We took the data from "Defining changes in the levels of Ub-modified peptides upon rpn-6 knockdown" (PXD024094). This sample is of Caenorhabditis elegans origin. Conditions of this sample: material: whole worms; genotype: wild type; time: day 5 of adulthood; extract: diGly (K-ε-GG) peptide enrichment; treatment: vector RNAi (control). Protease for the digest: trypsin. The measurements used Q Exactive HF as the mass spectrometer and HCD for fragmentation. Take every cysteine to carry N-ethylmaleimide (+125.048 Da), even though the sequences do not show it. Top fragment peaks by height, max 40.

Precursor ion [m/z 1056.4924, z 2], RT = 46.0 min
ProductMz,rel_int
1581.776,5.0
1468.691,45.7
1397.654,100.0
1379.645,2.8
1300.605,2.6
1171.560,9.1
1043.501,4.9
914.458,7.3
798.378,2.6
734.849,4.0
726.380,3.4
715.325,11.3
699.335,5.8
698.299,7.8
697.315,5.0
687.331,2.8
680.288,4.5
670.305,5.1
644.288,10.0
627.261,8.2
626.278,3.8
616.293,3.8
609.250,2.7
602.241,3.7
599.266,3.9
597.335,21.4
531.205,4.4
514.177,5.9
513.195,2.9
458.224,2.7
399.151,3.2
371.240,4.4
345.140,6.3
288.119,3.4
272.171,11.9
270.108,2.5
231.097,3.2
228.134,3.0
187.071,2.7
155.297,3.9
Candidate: GETENIAPEGAESTEPEVPR
Confidence: high
Modifications: none; Theoretical neutral mass: 2110.9655 Da; Precursor mass error: +2.3 ppm; Protein: Hyaluronan/mRNA-binding protein domain-containing protein (vig-1, H2KYR1); Neutral mass: 2110.970 Da; Stretches of unproven order: G1-E2, E4-N5, G10-A11, S13-T14, P16-E17, P19-R20
Interpreted peaks:
mz,ion
272.171,y2
371.240,y3
597.335,y5
726.380,y6
914.458,y8
1043.501,y9
1171.560,y11
1300.605,y12
1397.654,y13
699.335,y13(2+)
1468.691,y14
734.849,y14(2+)
1581.776,y15
187.071,b2
288.119,b3
531.205,b5
644.288,b6
715.325,b7
1379.645,y13-18
270.108,b3-18
399.151,b4-18
513.195,b5-18
514.177,b5-17
626.278,b6-18
627.261,b6-17
697.315,b7-18
698.299,b7-17
616.293,a6
687.331,a7
228.134,internal NI
231.097,internal ET
345.140,internal TEN
458.224,internal TENI